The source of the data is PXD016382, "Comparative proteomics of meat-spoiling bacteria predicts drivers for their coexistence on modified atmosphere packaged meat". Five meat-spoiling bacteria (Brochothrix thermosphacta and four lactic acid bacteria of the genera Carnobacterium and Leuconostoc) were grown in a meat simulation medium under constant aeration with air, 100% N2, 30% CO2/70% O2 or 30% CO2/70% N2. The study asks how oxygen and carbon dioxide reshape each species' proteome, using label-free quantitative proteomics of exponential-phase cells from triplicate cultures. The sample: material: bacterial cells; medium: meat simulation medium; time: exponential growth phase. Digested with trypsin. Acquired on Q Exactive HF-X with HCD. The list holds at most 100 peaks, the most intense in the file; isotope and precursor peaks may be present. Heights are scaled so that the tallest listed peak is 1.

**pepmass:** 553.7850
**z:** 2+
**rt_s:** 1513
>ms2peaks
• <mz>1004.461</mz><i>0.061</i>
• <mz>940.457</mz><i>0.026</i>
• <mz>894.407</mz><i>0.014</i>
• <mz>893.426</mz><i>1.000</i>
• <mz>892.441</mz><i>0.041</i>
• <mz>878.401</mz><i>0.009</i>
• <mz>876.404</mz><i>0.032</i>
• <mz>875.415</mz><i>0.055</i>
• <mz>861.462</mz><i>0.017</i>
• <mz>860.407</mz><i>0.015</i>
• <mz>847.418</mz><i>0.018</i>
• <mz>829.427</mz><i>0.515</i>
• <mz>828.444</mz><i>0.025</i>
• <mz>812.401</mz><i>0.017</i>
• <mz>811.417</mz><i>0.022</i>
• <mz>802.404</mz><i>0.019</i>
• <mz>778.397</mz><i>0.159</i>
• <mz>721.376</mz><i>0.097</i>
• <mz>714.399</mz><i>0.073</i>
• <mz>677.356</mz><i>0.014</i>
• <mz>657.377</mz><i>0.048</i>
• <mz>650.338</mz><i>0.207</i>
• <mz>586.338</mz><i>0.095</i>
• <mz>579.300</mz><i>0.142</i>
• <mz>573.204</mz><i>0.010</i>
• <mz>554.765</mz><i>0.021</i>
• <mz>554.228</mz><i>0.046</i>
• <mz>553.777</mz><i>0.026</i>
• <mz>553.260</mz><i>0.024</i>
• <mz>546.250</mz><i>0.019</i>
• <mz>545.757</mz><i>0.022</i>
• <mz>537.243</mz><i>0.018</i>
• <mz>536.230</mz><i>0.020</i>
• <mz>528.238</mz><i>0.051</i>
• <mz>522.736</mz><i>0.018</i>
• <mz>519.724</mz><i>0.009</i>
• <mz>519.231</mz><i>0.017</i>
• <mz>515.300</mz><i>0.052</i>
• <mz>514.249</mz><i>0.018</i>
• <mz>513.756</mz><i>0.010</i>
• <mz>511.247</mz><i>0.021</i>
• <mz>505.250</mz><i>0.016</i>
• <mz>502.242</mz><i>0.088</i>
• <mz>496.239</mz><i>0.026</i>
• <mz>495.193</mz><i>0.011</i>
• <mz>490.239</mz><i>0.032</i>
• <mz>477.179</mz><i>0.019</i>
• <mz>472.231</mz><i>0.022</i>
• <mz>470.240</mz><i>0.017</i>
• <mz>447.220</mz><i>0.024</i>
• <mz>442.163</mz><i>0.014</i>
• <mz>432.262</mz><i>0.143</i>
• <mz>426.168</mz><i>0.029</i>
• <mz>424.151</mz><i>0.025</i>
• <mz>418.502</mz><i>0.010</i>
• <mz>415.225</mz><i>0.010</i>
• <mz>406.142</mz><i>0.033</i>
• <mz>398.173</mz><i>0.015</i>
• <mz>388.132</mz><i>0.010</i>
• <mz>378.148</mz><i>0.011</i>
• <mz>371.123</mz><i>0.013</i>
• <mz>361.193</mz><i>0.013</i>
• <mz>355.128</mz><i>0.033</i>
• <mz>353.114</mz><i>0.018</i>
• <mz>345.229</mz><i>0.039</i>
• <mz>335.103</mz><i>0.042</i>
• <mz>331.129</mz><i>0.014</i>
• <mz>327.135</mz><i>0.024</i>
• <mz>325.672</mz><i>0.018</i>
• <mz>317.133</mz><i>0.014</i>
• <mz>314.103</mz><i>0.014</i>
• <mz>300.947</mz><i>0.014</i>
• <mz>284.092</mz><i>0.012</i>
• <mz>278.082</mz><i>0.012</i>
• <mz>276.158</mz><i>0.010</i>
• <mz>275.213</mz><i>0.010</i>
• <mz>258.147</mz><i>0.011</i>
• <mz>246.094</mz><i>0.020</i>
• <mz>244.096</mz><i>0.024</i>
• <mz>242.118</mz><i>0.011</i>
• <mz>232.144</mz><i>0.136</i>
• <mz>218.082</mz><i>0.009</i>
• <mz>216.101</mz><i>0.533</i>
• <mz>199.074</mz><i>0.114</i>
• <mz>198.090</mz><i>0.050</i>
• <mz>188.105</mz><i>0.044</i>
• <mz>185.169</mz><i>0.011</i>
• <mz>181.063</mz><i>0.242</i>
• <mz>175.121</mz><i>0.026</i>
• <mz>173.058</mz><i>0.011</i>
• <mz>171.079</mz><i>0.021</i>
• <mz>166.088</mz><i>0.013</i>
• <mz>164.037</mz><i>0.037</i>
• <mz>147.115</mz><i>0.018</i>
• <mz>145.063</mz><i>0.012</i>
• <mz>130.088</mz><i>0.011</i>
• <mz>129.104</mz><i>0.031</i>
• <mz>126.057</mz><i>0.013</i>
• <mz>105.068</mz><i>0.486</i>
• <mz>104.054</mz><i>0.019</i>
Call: MNALAESDKK, 90%
Modifications: none
Molecular formula: C45H79N13O17S
Monoisotopic mass: 1105.5438 Da
Cleavages seen: 5 of 9
Taxon: Carnobacterium maltaromaticum
Neutral mass: 1105.555 Da
Identified fragments: imm(M) 104.054; y(1)-H2O 129.104; y(1)-NH3 130.088; y(1) 147.115; b(2) 246.094; y(2) 275.213; b(3) 317.133; y(6) 677.356
Apparently also in the isolation window: SQNGAAM[Oxidation]SIGR (2+), giving y(1) 175.121; b(2) 216.101; y(2) 232.144; y(3) 345.229; y(4) 432.262; y(5) 579.300; y(6) 650.338; y(7) 721.376; y(8) 778.397; b(9) 876.404; y(9) 892.441